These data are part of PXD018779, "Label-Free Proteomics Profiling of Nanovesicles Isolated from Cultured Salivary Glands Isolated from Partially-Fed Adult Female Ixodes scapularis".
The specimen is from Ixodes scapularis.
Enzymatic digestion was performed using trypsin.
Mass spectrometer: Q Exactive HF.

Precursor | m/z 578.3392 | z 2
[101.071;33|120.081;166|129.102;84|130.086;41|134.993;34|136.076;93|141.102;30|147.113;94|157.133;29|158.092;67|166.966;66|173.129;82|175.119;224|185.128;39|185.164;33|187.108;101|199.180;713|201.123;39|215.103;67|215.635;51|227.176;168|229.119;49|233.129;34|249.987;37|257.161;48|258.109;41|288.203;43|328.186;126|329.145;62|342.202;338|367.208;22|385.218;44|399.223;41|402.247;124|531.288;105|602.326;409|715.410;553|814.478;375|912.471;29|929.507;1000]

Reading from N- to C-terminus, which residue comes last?
Arginine, written R.

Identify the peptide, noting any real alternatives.
* LIDVLAEQVR	99%

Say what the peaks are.
929.507 y8, 199.180 a2, 715.410 y6, 602.326 y5, 814.478 y7, 342.202 b3, 175.119 y1, 227.176 b2, 328.186 internal IDV, 402.247 y3, 531.288 y4, 187.108 internal DV-CO, 158.092 y1-NH3, 215.103 internal DV, 329.145 internal AEQ, 229.119 internal ID, 257.161 y2-NH3, 385.218 y3-NH3, 399.223 internal DVLA, 258.109 internal EQ, 185.128 internal LA, 201.123 internal ID-CO, 101.071 immonium Q, 157.133 internal LA-CO, 912.471 y8-NH3